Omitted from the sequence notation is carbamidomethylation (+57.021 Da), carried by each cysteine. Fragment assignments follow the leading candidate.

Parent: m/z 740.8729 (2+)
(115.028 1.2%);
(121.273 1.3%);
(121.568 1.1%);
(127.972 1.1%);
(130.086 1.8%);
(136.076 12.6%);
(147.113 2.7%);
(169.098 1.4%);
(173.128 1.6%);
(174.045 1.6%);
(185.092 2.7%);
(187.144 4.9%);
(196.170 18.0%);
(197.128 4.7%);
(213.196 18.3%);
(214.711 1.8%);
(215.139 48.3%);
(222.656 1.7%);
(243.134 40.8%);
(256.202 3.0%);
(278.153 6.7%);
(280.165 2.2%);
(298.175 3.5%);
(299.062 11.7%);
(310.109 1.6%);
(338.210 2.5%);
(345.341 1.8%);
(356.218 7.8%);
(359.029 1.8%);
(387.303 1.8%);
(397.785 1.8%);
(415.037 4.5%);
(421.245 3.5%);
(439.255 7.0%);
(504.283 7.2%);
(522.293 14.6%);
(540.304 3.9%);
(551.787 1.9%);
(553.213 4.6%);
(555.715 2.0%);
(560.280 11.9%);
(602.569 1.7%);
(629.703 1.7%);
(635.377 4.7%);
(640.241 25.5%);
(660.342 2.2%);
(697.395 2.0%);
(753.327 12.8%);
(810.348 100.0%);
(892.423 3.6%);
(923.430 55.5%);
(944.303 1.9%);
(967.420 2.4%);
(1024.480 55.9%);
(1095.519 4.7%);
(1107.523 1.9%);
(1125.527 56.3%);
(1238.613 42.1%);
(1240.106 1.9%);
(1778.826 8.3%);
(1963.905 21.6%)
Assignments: 130.09 -> y1-NH3; 147.11 -> y1; 215.14 -> a2; 243.13 -> b2; 278.15 -> y2; 338.21 -> b3-H2O; 356.22 -> b3; 439.26 -> b4-H2O; 540.30 -> b5-H2O; 553.21 -> y4; 640.24 -> y5; 753.33 -> y6; 810.35 -> y7; 923.43 -> y8; 1024.48 -> y9; 1107.52 -> y10-H2O; 1125.53 -> y10; 1238.61 -> y11
First choice: EILTTLGLSCDMK (0.99)
Chemical formula: C62H109N15O22S2 | Cleavages seen: 10 of 12 | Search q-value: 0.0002 | Precursor neutral mass: 1479.731 Da

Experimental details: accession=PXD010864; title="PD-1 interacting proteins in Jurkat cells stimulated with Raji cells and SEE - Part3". Species of origin: Homo sapiens. The peptides result from digestion with trypsin. Analysis was carried out on Orbitrap Fusion Lumos. Processing: isotope clusters collapsed and converted to charge 1; other peaks left as measured.